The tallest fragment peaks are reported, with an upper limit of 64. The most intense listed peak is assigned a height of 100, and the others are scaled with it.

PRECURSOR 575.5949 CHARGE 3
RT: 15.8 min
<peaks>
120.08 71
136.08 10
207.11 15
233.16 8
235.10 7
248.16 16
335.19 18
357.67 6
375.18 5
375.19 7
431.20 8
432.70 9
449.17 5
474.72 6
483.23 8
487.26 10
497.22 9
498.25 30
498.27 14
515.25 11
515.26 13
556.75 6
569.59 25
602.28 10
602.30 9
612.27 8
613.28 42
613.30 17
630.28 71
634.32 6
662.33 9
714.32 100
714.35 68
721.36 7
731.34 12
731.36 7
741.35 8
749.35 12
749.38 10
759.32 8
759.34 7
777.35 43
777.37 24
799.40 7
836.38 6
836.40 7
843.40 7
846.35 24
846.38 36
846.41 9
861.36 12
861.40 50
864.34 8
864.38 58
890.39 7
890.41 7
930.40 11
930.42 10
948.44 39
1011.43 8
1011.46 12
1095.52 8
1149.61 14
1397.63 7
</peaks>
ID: DQRTEFSFTDYSTK, 99%
Elemental formula: C75H109N19O28
Calculated mass: 1723.7689 Da
Matched intensity: 64%
Cleavages seen: 9 of 13
Protein: Cochlin (COCH, O43405)
Residues: 414-427
Organism: Homo sapiens
Neutral mass: 1723.763 Da
Order taken from the database: D1-Q2, R3-E5, T13-K14
Ions assigned: 248.16 (y2), 335.19 (y3), 498.25 (y4), 613.28 (y5), 714.32 (y6), 357.67 (y6 2+), 861.40 (y7), 431.20 (y7 2+), 948.44 (y8), 474.72 (y8 2+), 1095.52 (y9), 741.35 (y12 2+), 630.28 (b5), 777.35 (b6), 864.38 (b7), 432.70 (b7 2+), 1011.46 (b8), 556.75 (b9 2+), 843.40 (y7-H2O), 930.42 (y8-H2O), 483.23 (b4-H2O), 612.27 (b5-H2O), 759.34 (b6-H2O), 846.38 (b7-H2O), 497.22 (b8-H2O 2+), 749.35 (a6), 569.59 (p-H2O 3+), 120.08 (Imm-F), 136.08 (Imm-Y)

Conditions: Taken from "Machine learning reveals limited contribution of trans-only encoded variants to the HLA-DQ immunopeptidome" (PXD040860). Source species: Homo sapiens. The sample: run type: fraction series; strain: IHW09004; material: HLA-homozygous B lymphoblastoid cells; medium: RPMI with 15% fetal bovine serum and sodium pyruvate; extract: HLA-DQ-bound peptides (SPVL3 antibody affinity eluate); fraction: RP-HPLC fraction 20. These peptides were analyzed without prior protease digestion. MS used: TripleTOF 5600.